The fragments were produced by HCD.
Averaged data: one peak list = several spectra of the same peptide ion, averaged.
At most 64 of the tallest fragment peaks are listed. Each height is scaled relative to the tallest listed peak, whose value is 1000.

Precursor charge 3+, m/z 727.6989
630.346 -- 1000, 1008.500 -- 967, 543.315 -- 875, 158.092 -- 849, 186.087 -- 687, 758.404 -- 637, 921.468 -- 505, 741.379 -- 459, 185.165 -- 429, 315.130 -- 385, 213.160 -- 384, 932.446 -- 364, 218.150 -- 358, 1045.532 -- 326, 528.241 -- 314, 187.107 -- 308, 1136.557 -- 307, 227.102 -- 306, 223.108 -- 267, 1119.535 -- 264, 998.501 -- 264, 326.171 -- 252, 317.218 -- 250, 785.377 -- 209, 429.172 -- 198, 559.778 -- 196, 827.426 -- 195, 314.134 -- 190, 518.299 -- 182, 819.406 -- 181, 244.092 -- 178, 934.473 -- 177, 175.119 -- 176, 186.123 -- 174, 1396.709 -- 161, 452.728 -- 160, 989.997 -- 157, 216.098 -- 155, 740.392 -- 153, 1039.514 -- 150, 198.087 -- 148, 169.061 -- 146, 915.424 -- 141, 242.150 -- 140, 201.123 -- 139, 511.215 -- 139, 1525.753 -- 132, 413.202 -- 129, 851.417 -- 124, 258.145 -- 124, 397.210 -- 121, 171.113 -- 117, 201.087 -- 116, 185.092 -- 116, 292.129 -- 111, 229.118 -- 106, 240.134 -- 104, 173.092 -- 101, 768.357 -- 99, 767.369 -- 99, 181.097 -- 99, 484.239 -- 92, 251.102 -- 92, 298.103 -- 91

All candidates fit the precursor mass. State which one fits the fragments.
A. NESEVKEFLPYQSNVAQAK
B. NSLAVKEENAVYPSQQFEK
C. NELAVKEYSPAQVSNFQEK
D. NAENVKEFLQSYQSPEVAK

It's D: NAENVKEFLQSYQSPEVAK. Matched b and y ions: 4 for A, 0 for B, 2 for C and 19 for D.

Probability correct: 99%
Annotation: {"y2": 218.150, "y3": 317.218, "y5": 543.315, "y6": 630.346, "y7": 758.404, "y8": 921.468, "y9": 1008.500, "y10": 1136.557, "y12": 1396.709, "y13": 1525.753, "y14²⁺": 827.426, "y17²⁺": 998.501, "b2": 186.087, "b3": 315.130, "b4": 429.172, "b5": 528.241, "b7": 785.377, "b8": 932.446, "b9": 1045.532, "y2-NH3": 201.123, "y7-H2O": 740.392, "y7-NH3": 741.379, "y8-NH3²⁺": 452.728, "y10-NH3": 1119.535, "y10-H2O²⁺": 559.778, "y17-NH3²⁺": 989.997, "b2-NH3": 169.061, "b3-NH3": 298.103, "b5-NH3": 511.215, "b7-H2O": 767.369, "b7-NH3": 768.357, "b8-NH3": 915.424, "a2": 158.092, "int(VA)": 171.113, "int(AE-CO)": 173.092, "int(SP)": 185.092, "int(QS-H2O)": 198.087, "int(AE)": 201.087, "int(QS)": 216.098, "int(SY-CO)": 223.108, "int(PE)": 227.102, "int(EV)": 229.118, "int(KE-H2O)": 240.134, "int(LQ)": 242.150, "int(EN)": 244.092, "int(SY)": 251.102, "int(KE)": 258.145, "int(YQ)": 292.129, "int(SPE)": 314.134, "int(PEV)": 326.171, "int(PEVA)": 397.210, "int(SPEV)": 413.202, "int(KEFL)": 518.299}